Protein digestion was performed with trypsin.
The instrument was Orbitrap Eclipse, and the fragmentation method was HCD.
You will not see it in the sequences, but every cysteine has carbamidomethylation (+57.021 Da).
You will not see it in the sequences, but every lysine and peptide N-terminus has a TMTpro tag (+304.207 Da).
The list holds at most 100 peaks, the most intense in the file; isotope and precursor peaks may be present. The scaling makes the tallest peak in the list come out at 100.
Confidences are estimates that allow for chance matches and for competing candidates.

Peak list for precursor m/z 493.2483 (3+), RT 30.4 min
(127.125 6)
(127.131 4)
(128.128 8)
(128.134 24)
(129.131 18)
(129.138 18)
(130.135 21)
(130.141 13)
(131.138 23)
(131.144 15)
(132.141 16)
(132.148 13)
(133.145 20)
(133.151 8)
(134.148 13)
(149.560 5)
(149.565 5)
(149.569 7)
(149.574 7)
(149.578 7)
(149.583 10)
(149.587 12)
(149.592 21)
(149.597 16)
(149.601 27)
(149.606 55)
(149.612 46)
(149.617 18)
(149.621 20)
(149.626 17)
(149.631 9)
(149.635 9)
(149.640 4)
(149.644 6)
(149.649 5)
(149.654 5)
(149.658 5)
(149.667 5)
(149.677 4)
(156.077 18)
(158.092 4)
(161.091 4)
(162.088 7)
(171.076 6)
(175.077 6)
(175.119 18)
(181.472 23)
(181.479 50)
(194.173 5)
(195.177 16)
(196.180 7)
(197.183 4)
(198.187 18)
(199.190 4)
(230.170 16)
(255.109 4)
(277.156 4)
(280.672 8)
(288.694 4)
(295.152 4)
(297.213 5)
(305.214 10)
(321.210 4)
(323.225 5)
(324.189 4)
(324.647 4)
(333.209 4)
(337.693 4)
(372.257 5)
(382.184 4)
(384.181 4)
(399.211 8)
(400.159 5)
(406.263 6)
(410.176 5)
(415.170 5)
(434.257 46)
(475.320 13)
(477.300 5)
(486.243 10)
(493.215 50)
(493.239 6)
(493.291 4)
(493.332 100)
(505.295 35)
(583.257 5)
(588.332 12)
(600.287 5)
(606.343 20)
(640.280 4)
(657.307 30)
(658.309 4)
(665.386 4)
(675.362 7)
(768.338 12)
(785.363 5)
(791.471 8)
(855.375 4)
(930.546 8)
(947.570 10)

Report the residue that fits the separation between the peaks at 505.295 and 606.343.
The two peaks differ by 101.048; this matches threonine (T), residue mass 101.048.

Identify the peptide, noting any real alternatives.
{"EATSQGNSSHR": 0.99}

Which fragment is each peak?
* 127.125 = tag reporter
* 127.131 = tag reporter
* 128.128 = tag reporter
* 128.134 = tag reporter
* 129.131 = tag reporter
* 129.138 = tag reporter
* 130.135 = tag reporter
* 130.141 = tag reporter
* 131.138 = tag reporter
* 131.144 = tag reporter
* 132.141 = tag reporter
* 132.148 = tag reporter
* 133.145 = tag reporter
* 133.151 = tag reporter
* 134.148 = tag reporter
* 158.092 = y1-NH3
* 175.119 = y1
* 295.152 = y2-NH3
* 305.214 = cleaved tag
* 382.184 = y3-NH3
* 384.181 = y7-H2O++
* 399.211 = y3
* 406.263 = a1
* 434.257 = b1
* 477.300 = a2
* 486.243 = y4
* 505.295 = b2
* 583.257 = y5-NH3
* 588.332 = b3-H2O
* 600.287 = y5
* 606.343 = b3
* 640.280 = y6-NH3
* 657.307 = y6
* 658.309 = y6 isotope
* 675.362 = b4-H2O
* 768.338 = y7-NH3
* 785.363 = y7
* 855.375 = y8-NH3

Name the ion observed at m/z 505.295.
Peak m/z 505.295 -> b2: the first 2 residues (EA), charge 1+.

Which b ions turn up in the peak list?
b1, b2 and b3.